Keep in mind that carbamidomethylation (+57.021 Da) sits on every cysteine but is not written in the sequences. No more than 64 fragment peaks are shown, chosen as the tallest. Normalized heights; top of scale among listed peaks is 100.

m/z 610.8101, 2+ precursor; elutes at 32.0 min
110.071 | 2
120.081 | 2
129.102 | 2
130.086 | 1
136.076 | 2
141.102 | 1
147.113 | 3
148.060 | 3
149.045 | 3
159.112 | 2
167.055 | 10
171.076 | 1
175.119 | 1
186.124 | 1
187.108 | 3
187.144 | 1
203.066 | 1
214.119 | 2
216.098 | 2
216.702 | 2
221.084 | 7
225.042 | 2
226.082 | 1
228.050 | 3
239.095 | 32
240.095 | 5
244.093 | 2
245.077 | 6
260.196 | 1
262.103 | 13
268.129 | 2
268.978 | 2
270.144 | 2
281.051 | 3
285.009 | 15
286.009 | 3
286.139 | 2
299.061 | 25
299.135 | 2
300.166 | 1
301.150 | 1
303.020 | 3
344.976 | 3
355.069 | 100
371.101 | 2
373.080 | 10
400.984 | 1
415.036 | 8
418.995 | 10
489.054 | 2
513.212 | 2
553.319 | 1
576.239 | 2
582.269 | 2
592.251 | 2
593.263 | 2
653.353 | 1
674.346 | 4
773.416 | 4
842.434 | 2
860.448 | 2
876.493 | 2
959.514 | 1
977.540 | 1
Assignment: GK[+114.0429]SSSIVSVNE [90%]
Modified residues: a diglycine remnant of ubiquitin on K2
Mass error: +1.0 ppm
Share of listed intensity explained: 11%
Cleavages seen: 6 of 10
Protein match: Uncharacterized conserved protein (A0A0F7SU80)
Location: 251-261
Neutral mass: 1219.606 Da
Specificity: one end was not made by the enzyme
Stretches of unproven order: G1-K2, S3-I6
Ion assignments:
110.071 | 2 = ?
120.081 | 2 = ?
129.102 | 2 = ?
130.086 | 1 = ?
136.076 | 2 = ?
141.102 | 1 = ?
147.113 | 3 = ?
148.060 | 3 = y1
149.045 | 3 = ?
159.112 | 2 = ?
167.055 | 10 = ?
171.076 | 1 = ?
175.119 | 1 = ?
186.124 | 1 = ?
187.108 | 3 = ?
187.144 | 1 = ?
203.066 | 1 = ?
214.119 | 2 = ?
216.098 | 2 = ?
216.702 | 2 = ?
221.084 | 7 = ?
225.042 | 2 = ?
226.082 | 1 = ?
228.050 | 3 = ?
239.095 | 32 = ?
240.095 | 5 = ?
244.093 | 2 = y2-H2O
245.077 | 6 = y2-NH3
260.196 | 1 = ?
262.103 | 13 = y2
268.129 | 2 = ?
268.978 | 2 = ?
270.144 | 2 = ?
281.051 | 3 = ?
285.009 | 15 = ?
286.009 | 3 = ?
286.139 | 2 = ?
299.061 | 25 = ?
299.135 | 2 = ?
300.166 | 1 = b2
301.150 | 1 = ?
303.020 | 3 = ?
344.976 | 3 = ?
355.069 | 100 = ?
371.101 | 2 = ?
373.080 | 10 = ?
400.984 | 1 = ?
415.036 | 8 = ?
418.995 | 10 = ?
489.054 | 2 = ?
513.212 | 2 = ?
553.319 | 1 = ?
576.239 | 2 = ?
582.269 | 2 = ?
592.251 | 2 = ?
593.263 | 2 = ?
653.353 | 1 = ?
674.346 | 4 = b6
773.416 | 4 = b7
842.434 | 2 = b8-H2O
860.448 | 2 = b8
876.493 | 2 = ?
959.514 | 1 = b9
977.540 | 1 = ?

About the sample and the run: The specimen is from Phaffia rhodozyma. The sample: strain: CBS 6938; material: cells; time: 12 h culture; extract: K-ε-GG ubiquitin remnant peptide enrichment. The peptides result from digestion with trypsin. Fragmentation was carried out by HCD, with Q Exactive HF-X as the instrument.